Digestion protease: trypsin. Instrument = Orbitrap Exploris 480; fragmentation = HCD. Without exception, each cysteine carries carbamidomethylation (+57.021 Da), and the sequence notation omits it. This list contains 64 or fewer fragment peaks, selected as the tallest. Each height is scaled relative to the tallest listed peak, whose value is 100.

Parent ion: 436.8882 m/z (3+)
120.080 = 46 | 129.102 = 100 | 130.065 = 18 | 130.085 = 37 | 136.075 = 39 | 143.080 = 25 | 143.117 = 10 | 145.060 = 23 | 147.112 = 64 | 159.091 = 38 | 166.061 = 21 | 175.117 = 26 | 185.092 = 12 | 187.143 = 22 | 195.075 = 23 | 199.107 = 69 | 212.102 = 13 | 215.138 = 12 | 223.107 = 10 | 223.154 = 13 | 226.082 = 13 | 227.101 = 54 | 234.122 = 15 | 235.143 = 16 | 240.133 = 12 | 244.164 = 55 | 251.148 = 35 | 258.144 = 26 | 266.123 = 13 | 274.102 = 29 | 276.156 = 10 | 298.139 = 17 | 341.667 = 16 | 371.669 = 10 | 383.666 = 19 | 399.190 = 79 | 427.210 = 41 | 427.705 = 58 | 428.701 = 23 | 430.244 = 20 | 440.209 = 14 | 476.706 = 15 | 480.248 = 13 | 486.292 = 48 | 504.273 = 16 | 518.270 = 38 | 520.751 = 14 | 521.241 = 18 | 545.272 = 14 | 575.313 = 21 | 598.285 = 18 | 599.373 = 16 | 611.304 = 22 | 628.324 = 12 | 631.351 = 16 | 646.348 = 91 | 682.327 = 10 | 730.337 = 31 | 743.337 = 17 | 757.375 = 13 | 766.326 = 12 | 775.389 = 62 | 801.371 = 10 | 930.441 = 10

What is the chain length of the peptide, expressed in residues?
Residues: 10.

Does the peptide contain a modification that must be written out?
No, nothing to report.

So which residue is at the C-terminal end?
That is lysine (K).

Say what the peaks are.
y1 +K (147.112) | y2 +P (244.164) | y3 +W (430.244) | y4 +D (545.272) | y5 +H (682.327) | y5^2 (341.667) | y7 +TF (930.441) | y9^2 +HQ (598.285) | y9^3 (399.190) | b2 +LH (251.148) | b4 +QT (480.248) | b7^2 +FHD (440.209) | y1-H2O (129.102) | y1-NH3 (130.085) | y8-H2O^2 (520.751) | y8-NH3^2 (521.241) | a2 (223.154) | immonium F (120.080) | immonium W (159.091)

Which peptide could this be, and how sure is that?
{"LHQTFHDWPK": "very high, 99%"}